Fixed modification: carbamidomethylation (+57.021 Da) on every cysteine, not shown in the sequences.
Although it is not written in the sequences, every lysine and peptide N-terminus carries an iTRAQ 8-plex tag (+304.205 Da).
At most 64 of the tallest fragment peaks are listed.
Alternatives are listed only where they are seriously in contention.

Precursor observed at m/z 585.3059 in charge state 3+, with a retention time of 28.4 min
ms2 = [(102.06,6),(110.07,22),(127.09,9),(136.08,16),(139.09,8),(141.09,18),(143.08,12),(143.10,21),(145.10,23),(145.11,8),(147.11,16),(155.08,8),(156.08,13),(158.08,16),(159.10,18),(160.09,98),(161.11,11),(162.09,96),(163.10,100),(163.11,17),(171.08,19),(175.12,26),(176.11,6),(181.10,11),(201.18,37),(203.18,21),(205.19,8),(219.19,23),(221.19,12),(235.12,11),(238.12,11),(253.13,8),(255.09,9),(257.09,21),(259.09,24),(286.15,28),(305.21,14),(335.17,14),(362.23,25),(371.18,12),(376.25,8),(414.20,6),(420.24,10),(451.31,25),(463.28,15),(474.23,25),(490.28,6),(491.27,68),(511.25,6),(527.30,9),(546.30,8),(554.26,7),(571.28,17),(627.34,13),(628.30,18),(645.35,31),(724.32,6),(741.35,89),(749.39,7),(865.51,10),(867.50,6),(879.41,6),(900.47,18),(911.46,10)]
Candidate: GEPGPTGLP[+15.9949]GPP[+15.9949]GER
Certainty: 0.90
Mods: oxidation on P9 and oxidation on P12
Formula: C68[13C]7H120N21[15N]O26
Theoretical neutral mass: 1752.8949 Da
Precursor mass error: +0.5 ppm
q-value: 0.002
Source protein: Collagen alpha-1(I) chain (COL1A1, P02452)
Position in protein: 473-487
Neutral mass: 1752.896 Da
Order not fixed by the main ion series: P3-G4, P5-T6, G13-E14
Peaks accounted for:
175.12	y1
181.10	y3++
474.23	y4
571.28	y5
286.15	y5++
628.30	y6
741.35	y7
371.18	y7++
911.46	y9
362.23	b1
491.27	b2
645.35	b4
900.47	b7
554.26	y5-NH3
724.32	y7-NH3
627.34	b4-H2O
463.28	a2
102.06	immonium E

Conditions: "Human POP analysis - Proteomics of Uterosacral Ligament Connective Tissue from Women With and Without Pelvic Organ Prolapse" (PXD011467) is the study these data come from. Organism(s): Homo sapiens. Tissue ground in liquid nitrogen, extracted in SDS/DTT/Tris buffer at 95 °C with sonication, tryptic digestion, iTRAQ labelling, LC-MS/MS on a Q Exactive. Protease for the digest: trypsin. Data acquired on Q Exactive.